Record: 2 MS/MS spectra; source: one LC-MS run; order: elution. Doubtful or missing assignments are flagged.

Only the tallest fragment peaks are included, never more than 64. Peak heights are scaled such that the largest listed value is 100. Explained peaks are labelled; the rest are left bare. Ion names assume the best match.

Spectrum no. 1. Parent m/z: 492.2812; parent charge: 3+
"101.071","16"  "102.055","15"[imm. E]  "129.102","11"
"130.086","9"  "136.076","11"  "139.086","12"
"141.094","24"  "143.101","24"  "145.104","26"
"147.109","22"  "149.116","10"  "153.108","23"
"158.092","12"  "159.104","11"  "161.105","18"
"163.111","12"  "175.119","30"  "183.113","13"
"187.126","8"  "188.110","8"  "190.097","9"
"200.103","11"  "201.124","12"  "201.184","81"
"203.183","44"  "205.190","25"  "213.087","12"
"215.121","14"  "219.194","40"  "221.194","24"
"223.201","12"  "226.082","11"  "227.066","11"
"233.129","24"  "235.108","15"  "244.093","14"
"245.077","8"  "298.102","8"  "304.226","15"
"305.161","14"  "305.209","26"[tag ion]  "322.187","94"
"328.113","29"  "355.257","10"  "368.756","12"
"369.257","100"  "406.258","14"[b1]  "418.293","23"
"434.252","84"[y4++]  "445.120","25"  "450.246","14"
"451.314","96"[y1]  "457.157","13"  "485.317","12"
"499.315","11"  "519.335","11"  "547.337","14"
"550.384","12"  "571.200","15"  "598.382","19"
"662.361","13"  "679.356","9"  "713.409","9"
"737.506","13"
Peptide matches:
- (+304.21)-TMAEMRK(+304.21) - fair

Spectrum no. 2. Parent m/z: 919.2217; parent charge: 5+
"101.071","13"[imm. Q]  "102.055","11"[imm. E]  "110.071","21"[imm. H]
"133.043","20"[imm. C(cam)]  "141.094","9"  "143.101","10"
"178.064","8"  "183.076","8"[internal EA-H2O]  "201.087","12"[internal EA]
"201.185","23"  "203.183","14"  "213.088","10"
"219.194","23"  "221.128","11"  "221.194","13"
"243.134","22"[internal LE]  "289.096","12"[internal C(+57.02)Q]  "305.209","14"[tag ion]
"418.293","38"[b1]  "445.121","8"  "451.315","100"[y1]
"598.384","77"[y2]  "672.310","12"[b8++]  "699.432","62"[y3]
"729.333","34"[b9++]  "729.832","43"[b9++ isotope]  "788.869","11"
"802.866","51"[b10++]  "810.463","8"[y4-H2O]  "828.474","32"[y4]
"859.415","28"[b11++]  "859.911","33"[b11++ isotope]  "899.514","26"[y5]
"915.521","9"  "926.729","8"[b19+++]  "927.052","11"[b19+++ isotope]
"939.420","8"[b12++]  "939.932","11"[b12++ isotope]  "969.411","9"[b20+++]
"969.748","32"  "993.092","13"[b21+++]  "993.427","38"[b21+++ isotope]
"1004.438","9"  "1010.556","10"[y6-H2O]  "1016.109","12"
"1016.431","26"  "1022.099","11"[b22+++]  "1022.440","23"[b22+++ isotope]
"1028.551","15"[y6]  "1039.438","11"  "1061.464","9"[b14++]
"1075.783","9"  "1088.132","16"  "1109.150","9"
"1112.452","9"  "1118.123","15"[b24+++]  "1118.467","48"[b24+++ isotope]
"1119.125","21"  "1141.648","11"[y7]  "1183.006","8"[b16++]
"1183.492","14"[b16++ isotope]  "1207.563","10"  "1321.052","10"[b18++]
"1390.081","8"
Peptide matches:
- (+304.21)-IFSC(+57.02)SFC(+57.02)HNFLC(+57.02)EDDQFEHQASC(+57.02)QVLEAETFK(+304.21) - firm
Chemical formula: C186[13C]14H295N51[15N]2O63S4 | From protein: Zinc finger protein 330 (Zfp330, D3ZSN4)

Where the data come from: The sample analysed here came from Rattus rattus. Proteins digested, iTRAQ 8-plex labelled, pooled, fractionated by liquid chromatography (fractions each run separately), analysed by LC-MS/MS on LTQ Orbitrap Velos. Conditions of this sample: material: INS-1E insulinoma cells; strain: INS-1E. The protein sample was treated with trypsin for digestion. The fragmentation method was HCD, and the measurements were made on LTQ Orbitrap Velos.